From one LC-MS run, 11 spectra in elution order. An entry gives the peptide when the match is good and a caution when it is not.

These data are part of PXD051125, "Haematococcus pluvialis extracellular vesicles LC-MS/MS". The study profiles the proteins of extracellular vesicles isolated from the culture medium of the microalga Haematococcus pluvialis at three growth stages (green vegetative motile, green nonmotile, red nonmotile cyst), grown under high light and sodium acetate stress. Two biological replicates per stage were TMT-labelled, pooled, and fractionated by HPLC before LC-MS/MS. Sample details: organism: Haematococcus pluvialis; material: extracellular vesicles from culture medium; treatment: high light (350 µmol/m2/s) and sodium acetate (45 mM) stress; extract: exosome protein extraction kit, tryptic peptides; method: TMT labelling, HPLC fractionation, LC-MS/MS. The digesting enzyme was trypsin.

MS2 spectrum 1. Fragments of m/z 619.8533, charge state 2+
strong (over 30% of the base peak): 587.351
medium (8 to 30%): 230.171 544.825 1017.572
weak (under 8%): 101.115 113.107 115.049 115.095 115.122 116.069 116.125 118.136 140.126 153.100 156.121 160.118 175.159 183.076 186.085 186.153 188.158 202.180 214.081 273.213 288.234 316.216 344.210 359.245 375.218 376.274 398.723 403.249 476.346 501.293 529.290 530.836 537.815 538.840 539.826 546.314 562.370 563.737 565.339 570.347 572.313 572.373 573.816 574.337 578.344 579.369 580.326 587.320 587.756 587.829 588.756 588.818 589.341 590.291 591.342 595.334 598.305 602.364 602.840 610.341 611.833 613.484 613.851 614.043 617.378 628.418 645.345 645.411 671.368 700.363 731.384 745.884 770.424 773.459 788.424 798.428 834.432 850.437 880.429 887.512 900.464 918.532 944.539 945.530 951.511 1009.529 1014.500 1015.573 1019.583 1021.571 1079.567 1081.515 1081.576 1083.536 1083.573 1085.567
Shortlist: {"[+229.1629]-GGGQM[+15.9949]SVK[+229.1629] selected as M+1": "55%"}
Explained peaks: intact tag (230.171) | a2 (316.216) | b2 (344.210) | y1-NH3 (359.245) | y1 (376.274) | a4 (501.293) | b4 (529.290) | y3 (562.370) | p-CH4SO^2 (587.351) | p-H2O^2 (610.341) | y4-CH4SO (645.411) | b7-CH4SO (798.428) | y7-CH4SO (887.512) | y7 (951.511)

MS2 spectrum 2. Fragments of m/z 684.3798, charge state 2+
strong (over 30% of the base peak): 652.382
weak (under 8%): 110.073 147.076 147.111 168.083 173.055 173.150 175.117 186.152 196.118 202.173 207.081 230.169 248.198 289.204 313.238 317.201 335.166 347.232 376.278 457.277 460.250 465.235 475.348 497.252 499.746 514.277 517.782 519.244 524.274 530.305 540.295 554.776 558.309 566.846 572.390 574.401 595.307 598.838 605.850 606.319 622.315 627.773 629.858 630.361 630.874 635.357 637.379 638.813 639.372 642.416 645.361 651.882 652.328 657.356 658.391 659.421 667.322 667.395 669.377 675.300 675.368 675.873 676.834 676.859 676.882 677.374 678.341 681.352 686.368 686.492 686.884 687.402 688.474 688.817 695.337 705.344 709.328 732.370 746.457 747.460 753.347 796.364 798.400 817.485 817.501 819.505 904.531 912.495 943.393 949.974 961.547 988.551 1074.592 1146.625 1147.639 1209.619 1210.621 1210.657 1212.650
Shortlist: {"[+229.1629]-SM[+15.9949]SASSPVK[+229.1629]": "90%"}
PTMs: a TMT 6/10/11-plex tag on the N-terminus, oxidation on M2 and a TMT 6/10/11-plex tag on K9 | Explained intensity: 48%
Explained peaks: intact tag (230.169) | a1 (289.204) | b1 (317.201) | y1 (376.278) | y2 (475.348) | y8-NH3^2 (517.782) | b4-CH4SO (558.309) | y3 (572.390) | b4 (622.315) | p-CH4SO^2 (652.382) | y4 (659.421) | p-H2O^2 (675.368) | p-NH3^2 (675.873) | b5 (709.328) | b6-CH4SO (732.370) | y5 (746.457) | b6 (796.364) | y6 (817.501) | y7 (904.531)

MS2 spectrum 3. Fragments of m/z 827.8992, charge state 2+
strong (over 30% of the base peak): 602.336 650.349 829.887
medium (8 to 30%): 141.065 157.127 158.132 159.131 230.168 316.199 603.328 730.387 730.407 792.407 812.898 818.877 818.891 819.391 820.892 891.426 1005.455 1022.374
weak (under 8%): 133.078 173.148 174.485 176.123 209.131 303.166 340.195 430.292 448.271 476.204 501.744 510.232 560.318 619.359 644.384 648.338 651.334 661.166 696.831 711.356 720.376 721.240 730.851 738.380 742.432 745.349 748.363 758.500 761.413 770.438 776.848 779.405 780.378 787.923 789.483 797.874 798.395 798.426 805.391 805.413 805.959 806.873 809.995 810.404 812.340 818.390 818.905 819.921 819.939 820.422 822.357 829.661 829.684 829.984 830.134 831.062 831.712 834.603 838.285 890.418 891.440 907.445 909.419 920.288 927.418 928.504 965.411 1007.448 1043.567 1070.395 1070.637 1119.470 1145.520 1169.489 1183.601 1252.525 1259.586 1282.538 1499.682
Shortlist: {"[+229.1629]-SLGDQC[+57.0215]DNC[+57.0215]K[+229.1629]": "95%"}
PTMs: a TMT 6/10/11-plex tag on the N-terminus, carbamidomethylation on C6, carbamidomethylation on C9 and a TMT 6/10/11-plex tag on K10 | Explained intensity: 18%
Explained peaks: b2 (430.292) | b4 (602.336) | y3 (650.349) | b5 (730.387) | y4-NH3 (748.363) | p-H2O^2 (818.891) | p-NH3^2 (819.391) | b6 (890.418) | b7 (1005.455)

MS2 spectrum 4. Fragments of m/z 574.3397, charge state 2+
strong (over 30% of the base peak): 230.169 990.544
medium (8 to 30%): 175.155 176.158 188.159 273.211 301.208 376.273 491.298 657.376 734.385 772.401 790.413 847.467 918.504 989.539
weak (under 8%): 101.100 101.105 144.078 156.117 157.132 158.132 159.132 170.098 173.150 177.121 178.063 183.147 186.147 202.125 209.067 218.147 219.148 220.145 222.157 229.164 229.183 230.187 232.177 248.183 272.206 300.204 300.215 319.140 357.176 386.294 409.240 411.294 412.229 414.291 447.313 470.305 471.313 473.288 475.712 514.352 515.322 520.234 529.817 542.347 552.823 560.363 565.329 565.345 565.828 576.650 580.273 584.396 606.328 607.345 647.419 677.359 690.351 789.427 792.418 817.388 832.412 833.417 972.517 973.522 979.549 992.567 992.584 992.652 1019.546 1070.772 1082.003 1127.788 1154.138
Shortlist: {"[+229.1629]-AIGADDK[+229.1629]": "99%"}
PTMs: a TMT 6/10/11-plex tag on the N-terminus and a TMT 6/10/11-plex tag on K7 | Explained intensity: 52%
Explained peaks: intact tag (230.169) | a1 (273.211) | b1 (301.208) | internal-IGAD (357.176) | y1 (376.273) | a2 (386.294) | b2 (414.291) | b3 (471.313) | y2-H2O (473.288) | y2 (491.298) | a4 (514.352) | b4 (542.347) | p-H2O^2 (565.329) | p-NH3^2 (565.828) | y3 (606.328) | b5 (657.376) | y4 (677.359) | y5 (734.385) | b6 (772.401) | y6 (847.467)

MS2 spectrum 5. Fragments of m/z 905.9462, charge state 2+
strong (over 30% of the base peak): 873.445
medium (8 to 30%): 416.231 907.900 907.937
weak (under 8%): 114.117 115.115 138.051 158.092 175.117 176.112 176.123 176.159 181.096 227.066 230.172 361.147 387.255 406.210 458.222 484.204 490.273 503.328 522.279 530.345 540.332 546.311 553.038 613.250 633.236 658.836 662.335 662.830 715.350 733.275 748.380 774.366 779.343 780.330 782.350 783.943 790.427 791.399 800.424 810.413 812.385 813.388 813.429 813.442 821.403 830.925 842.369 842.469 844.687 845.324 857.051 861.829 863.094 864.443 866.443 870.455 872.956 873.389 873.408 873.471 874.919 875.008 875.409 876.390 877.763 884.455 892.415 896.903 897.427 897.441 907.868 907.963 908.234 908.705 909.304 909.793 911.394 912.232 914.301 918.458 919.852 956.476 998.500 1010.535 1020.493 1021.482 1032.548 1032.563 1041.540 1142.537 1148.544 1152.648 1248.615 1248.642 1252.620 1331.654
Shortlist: {"[+229.1629]-GEM[+15.9949]TDLQPSLGSSSR selected as M+1": "30%"}
Explained peaks: y1-NH3 (158.092) | y1 (175.117) | b2 (416.231) | b5 (779.343) | p-CH4SO^2 (873.445) | b6 (892.415) | y9 (918.458) | b7-CH4SO (956.476) | b7 (1020.493)

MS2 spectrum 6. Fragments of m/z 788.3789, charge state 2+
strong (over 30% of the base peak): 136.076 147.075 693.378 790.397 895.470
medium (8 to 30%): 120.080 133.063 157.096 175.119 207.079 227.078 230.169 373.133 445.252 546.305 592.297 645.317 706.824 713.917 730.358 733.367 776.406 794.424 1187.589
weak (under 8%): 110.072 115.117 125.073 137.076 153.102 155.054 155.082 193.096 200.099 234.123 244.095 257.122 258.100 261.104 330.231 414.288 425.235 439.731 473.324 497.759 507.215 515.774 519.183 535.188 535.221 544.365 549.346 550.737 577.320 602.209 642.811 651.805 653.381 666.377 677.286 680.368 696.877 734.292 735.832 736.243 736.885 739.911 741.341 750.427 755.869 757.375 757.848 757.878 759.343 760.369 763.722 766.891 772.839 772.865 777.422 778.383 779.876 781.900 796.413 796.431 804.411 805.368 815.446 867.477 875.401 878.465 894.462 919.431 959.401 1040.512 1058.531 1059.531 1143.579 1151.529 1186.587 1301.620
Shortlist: {"[+229.1629]-SQTFTTYQDQQ": "99%"}
PTMs: a TMT 6/10/11-plex tag on the N-terminus | Explained intensity: 32%
Explained peaks: Imm-F (120.080) | Imm-Y (136.076) | y1 (147.075) | intact tag (230.169) | y2-H2O (257.122) | y3-NH3 (373.133) | b2 (445.252) | b3 (546.305) | b4 (693.378) | b5-H2O (776.406) | b5 (794.424) | a6 (867.477) | b6 (895.470) | b7-H2O (1040.512) | b7 (1058.531) | b8 (1186.587) | b9 (1301.620)

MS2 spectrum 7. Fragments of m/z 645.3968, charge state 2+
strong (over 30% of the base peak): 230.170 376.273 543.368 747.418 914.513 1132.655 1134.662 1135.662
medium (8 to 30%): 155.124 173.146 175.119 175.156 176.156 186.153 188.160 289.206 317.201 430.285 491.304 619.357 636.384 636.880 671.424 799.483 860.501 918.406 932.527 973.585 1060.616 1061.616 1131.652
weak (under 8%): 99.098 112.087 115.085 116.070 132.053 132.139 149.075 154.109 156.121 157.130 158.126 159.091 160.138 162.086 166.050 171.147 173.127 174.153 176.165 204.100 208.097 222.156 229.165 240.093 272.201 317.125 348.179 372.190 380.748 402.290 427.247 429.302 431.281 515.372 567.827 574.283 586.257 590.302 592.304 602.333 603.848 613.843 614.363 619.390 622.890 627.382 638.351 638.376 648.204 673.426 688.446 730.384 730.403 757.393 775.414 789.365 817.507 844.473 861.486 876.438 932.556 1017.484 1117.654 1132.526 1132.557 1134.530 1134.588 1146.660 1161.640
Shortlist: {"[+229.1629]-SLLQQDK[+229.1629]": "99%"}
PTMs: a TMT 6/10/11-plex tag on the N-terminus and a TMT 6/10/11-plex tag on K7 | Explained intensity: 47%
Explained peaks: intact tag (230.170) | a1 (289.206) | b1 (317.201) | y1 (376.273) | a2 (402.290) | b2 (430.285) | y2 (491.304) | a3 (515.372) | b3 (543.368) | y3-NH3 (602.333) | y3 (619.357) | p-H2O^2 (636.384) | p-NH3^2 (636.880) | b4 (671.424) | y4-NH3 (730.384) | y4 (747.418) | b5 (799.483) | y5 (860.501) | b6 (914.513) | y6 (973.585)

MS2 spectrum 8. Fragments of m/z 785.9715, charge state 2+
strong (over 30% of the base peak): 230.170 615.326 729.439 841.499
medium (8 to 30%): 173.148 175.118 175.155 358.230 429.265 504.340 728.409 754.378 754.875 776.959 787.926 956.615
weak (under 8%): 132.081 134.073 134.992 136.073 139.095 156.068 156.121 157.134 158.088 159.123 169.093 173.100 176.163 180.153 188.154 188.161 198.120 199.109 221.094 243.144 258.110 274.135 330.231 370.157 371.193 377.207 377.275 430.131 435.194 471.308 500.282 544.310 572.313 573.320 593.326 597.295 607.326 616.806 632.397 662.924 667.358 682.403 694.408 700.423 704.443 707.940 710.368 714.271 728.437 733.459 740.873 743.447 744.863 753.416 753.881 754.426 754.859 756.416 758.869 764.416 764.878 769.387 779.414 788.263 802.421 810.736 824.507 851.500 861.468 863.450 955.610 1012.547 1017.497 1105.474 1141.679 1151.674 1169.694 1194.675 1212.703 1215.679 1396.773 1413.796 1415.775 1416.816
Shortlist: {"[+229.1629]-QAADLIPQQK[+229.1629] selected as M+1": "99%"}
PTMs: a TMT 6/10/11-plex tag on the N-terminus and a TMT 6/10/11-plex tag on K10 | Explained intensity: 54%
Explained peaks: intact tag (230.170) | internal-AAD (258.110) | a1 (330.231) | b1 (358.230) | internal-AADL (371.193) | b2 (429.265) | y2 (504.340) | b4 (615.326) | y3 (632.397) | a5 (700.423) | b5 (728.409) | y4 (729.439) | p-NH3^2 (776.959) | b6 (841.499) | y6 (955.610) | y6 isotope (956.615) | y8 (1141.679) | b9 (1194.675) | y9 (1212.703)

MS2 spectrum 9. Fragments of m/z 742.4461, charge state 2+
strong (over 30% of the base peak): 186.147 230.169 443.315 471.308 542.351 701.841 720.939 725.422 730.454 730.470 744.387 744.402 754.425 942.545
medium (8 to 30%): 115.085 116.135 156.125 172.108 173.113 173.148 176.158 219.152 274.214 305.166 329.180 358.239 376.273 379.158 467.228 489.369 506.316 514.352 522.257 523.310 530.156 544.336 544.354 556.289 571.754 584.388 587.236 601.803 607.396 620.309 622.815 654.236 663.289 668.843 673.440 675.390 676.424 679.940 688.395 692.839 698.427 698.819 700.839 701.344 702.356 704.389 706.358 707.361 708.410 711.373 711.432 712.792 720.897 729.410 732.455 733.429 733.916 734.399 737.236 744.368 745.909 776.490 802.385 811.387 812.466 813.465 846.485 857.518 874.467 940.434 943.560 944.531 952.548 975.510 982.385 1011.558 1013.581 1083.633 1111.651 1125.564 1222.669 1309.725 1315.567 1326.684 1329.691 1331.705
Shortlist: {"[+229.1629]-AGLAPDGPSIK[+229.1629]": "98%"}
PTMs: a TMT 6/10/11-plex tag on the N-terminus and a TMT 6/10/11-plex tag on K11 | Explained intensity: 26%
Explained peaks: intact tag (230.169) | y1 (376.273) | a3 (443.315) | b3 (471.308) | y2 (489.369) | a4 (514.352) | b4 (542.351) | y4 (673.440) | y5 (730.470) | p-H2O^2 (733.429) | b6 (754.425) | y7 (942.545) | y8 (1013.581)

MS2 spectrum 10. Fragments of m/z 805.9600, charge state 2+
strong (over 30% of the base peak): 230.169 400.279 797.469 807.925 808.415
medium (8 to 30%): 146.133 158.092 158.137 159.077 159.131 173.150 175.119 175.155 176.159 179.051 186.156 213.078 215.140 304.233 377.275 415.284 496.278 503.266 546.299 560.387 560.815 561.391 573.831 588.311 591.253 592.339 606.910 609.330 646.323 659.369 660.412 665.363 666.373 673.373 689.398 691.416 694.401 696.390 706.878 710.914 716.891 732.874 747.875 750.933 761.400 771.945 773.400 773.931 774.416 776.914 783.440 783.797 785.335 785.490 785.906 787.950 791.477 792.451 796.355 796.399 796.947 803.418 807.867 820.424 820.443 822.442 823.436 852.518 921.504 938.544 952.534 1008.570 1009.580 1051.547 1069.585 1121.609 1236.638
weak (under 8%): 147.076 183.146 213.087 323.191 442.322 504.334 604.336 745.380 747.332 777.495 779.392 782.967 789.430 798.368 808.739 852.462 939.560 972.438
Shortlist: {"[+229.1629]-TGDVAFSGSAIK[+229.1629]": "65%"}
Explained peaks: intact tag (230.169) | b3 (503.266) | y3 (560.387) | b5 (673.373) | y6 (791.477) | p-H2O^2 (796.947) | b6 (820.443) | y7-NH3 (921.504) | y7 (938.544) | y8 (1009.580)

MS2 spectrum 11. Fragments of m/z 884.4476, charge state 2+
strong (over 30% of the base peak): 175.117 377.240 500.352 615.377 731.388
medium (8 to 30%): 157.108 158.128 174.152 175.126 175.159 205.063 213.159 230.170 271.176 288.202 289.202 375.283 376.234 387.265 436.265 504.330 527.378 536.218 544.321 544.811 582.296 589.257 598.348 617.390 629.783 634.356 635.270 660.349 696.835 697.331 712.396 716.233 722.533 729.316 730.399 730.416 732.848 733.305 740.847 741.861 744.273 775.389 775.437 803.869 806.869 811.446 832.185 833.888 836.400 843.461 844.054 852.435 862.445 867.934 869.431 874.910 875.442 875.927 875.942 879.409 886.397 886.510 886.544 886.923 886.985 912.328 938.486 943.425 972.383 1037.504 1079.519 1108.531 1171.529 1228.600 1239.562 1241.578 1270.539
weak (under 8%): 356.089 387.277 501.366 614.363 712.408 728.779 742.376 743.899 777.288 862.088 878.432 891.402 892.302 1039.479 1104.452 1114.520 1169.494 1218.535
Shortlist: {"[+229.1629]-FGPEAC[+47.9847]RDDIVIR": "90%"}
PTMs: a TMT 6/10/11-plex tag on the N-terminus and trioxidation on C6 | Explained intensity: 33%
Explained peaks: y1-H2O (157.108) | y1 (175.117) | intact tag (230.170) | y2-NH3 (271.176) | y2 (288.202) | b1 (377.240) | y3 (387.277) | y4 (500.352) | y5-NH3 (598.348) | y5 (615.377) | b4 (660.349) | y6-H2O (712.396) | y6 (730.416) | b5 (731.388) | b11^2 (740.847) | p-H2O^2 (875.442) | p-NH3^2 (875.942) | y7 (886.510) | y8 (1037.504) | y9 (1108.531)